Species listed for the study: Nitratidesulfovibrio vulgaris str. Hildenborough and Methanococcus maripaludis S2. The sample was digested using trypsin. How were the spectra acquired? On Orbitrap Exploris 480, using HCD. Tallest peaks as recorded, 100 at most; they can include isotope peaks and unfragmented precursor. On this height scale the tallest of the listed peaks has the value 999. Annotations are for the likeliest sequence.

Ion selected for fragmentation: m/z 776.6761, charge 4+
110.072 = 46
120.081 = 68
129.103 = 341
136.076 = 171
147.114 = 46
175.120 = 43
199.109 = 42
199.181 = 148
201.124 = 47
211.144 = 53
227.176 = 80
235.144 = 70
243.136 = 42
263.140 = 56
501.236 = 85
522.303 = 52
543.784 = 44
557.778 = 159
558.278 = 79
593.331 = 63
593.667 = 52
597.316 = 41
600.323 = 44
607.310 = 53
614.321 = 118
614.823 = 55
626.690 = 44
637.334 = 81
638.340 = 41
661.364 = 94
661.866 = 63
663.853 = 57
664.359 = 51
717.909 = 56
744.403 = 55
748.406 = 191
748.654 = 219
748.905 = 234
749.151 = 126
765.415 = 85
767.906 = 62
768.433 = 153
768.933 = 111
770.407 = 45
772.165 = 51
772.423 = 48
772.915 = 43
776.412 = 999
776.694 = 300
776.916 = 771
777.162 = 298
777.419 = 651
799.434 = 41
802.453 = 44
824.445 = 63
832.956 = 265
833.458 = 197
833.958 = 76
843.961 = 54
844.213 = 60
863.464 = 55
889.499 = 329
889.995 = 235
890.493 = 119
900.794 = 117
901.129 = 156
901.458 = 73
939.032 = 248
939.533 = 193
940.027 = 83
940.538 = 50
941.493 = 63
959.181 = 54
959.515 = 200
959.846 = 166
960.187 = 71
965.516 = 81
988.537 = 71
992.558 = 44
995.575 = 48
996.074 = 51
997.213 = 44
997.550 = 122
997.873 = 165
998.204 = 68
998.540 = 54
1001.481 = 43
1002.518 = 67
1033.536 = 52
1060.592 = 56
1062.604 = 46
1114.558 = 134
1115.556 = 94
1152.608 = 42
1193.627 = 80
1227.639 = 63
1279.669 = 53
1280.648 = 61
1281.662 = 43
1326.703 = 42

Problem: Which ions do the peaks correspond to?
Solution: 175.120 y1+ +R | 522.303 y4+ +AYI | 637.334 y5+ +D | 992.558 y8+ +NLK | 1193.627 y10+ +SN | 597.316 y10++ | 661.364 y11++ +K | 717.909 y12++ +L | 768.433 y13++ +T | 832.956 y14++ +E | 889.499 y15++ +I | 593.331 y15+++ | 939.032 y16++ +V | 995.575 y17++ +I | 997.550 y26+++ | 211.144 b2+ +IP | 1114.558 b10+ | 557.778 b10++ | 1227.639 b11+ +I | 614.321 b11++ | 1326.703 b12+ +V | 663.853 b12++ | 748.406 y6-NH3+ | 824.445 y14-NH3++ | 772.165 precursor-H2O++++ | 772.423 precursor-NH3++++ | 243.136 internal EI | 136.076 Imm-Y | 558.278 b10++ isotope | 593.667 y15+++ isotope | 614.823 b11++ isotope | 638.340 y5+ isotope | 661.866 y11++ isotope | 664.359 b12++ isotope | 768.933 y13++ isotope | 833.458 y14++ isotope | 833.958 y14++ 2nd isotope | 889.995 y15++ isotope | 890.493 y15++ 2nd isotope | 939.533 y16++ isotope | 940.027 y16++ 2nd isotope | 996.074 y17++ isotope | 1115.556 b10+ isotope

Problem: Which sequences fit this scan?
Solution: IPASKVEMEEIVIETLKSNNLKDAYIR
Probability correct: 99%

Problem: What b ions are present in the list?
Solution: b2, b10, b11 and b12.

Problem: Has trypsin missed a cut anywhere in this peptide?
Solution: 3 (after K5, K17 and K22).

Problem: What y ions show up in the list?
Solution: y1, y4, y5, y8, y10, y11, y12, y13, y14, y15, y16, y17 and y26.

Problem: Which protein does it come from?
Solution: Branched-chain-amino-acid aminotransferase (ilvE, Q6M0Y6, Methanococcus maripaludis), residues 62 to 88.